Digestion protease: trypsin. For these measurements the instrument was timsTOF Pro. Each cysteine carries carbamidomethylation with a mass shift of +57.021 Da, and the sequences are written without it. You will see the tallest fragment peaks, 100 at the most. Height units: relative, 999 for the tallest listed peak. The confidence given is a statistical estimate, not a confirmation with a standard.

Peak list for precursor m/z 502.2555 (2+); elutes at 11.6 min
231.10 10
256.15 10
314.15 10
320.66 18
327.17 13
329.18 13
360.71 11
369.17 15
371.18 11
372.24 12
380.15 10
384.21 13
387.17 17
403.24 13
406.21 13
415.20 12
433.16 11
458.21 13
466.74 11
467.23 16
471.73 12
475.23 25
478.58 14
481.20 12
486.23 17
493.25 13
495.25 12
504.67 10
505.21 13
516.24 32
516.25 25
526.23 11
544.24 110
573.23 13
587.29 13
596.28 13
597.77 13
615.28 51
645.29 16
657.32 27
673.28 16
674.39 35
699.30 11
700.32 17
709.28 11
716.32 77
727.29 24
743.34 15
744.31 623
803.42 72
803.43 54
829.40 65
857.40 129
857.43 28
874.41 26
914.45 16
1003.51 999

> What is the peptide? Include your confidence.
AEEREQ[Deamidated]IK 99%

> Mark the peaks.
y(5)-NH3^2 = 329.18 | y(7)^2 = 466.74 | b(4) = 486.23 | parent-H2O^2 = 493.25 | internal-EERE = 544.24 | b(5) = 615.28 | y(5) = 674.39 | a(6) = 716.32 | b(6)-NH3 = 727.29 | b(6) = 744.31 | y(6) = 803.43 | a(7) = 829.40 | b(7) = 857.40 | y(7)-H2O = 914.45 | parent = 1003.51

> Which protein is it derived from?
Keratin, type II cytoskeletal 6A (KRT6A, P02538, Homo sapiens), residues 161 to 168; the same sequence is also encoded elsewhere (other genes: 1).

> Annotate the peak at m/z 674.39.
The peak at m/z 674.39 is assigned to y(5), which represents the last 5 residues (REQIK), charge 1+.

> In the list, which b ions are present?
b4, b5, b6 and b7.

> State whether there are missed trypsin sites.
1 in total, after R4.